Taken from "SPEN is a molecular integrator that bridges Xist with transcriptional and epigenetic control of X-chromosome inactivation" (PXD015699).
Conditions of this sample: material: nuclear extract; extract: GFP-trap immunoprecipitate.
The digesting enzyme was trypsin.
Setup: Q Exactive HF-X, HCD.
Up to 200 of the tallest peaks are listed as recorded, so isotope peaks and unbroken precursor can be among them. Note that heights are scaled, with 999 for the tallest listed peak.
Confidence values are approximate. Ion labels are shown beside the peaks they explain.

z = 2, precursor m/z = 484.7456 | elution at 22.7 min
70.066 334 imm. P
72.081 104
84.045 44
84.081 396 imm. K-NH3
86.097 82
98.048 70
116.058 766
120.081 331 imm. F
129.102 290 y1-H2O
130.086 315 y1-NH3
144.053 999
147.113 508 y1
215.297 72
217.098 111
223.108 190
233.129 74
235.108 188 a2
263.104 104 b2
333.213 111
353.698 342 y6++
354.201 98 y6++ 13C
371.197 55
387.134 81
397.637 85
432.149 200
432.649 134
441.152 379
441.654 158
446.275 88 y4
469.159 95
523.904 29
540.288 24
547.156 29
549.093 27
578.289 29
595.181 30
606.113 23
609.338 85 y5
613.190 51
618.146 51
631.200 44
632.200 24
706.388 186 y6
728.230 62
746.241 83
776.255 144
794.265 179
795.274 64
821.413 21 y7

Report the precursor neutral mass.
That works out to 967.477 Da: (m/z − 1.00728) × 2.

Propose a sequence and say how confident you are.
FDPYGKNK - 0.99

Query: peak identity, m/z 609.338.
The peak at m/z 609.338 belongs to y5, i.e. the last 5 residues (YGKNK), charge 1+.